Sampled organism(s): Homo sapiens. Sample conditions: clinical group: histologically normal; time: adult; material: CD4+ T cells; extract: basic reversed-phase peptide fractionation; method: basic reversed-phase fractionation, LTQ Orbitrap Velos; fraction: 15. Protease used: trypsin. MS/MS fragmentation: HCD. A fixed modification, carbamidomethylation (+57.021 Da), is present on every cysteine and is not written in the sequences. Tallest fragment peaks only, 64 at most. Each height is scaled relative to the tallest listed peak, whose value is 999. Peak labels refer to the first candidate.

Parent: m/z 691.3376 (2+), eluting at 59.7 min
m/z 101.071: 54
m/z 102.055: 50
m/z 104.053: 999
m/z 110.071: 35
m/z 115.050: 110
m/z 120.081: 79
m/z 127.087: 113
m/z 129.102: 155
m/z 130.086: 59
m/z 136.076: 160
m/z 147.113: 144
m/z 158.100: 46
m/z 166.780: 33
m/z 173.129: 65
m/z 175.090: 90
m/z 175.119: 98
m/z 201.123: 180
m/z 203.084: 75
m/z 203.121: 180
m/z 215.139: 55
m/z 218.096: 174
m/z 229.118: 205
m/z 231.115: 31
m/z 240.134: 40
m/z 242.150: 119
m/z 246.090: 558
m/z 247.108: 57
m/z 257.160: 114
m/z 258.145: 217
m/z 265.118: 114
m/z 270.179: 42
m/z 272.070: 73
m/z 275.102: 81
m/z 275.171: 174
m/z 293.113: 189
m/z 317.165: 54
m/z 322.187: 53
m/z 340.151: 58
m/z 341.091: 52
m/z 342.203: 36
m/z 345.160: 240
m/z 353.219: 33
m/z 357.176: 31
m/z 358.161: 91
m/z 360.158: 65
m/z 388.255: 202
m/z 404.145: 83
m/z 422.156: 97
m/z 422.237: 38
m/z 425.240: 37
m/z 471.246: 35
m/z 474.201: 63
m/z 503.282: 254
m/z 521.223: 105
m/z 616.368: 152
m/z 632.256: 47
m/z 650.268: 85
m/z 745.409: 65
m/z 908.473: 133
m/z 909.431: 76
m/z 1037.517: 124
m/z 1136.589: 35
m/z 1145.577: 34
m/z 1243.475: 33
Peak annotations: immonium Q = 101.07, immonium E = 102.06, immonium M = 104.05, b(1) = 115.05, y(1)-H2O = 129.10, y(1)-NH3 = 130.09, immonium Y = 136.08, y(1) = 147.11, VE-CO internal = 201.12, MV-CO internal = 203.12, a(2) = 218.10, VE internal = 229.12, MV internal = 231.12, LQ internal = 242.15, b(2) = 246.09, y(2)-H2O = 257.16, y(2)-NH3 = 258.15, EY-CO internal = 265.12, EY-H2O internal = 275.10, y(2) = 275.17, EY internal = 293.11, a(3) = 317.17, EID-H2O internal = 340.15, IDL internal = 342.20, b(3) = 345.16, DLQ internal = 357.18, EID internal = 358.16, MVE internal = 360.16, y(3) = 388.26, EYE-H2O internal = 404.15, EYE internal = 422.16, EIDL internal = 471.25, b(4) = 474.20, y(4) = 503.28, VEYE internal = 521.22, y(5) = 616.37, y(6) = 745.41, y(7) = 908.47, y(8) = 1037.52, y(9) = 1136.59
Rank 1: [Carbamyl]-AMVEYEIDLQK
Match confidence: secure, 99%
Modifications: carbamylation on the N-terminus
Intensity explained: 81%
Bonds covered: 10 of 10
Organism: Homo sapiens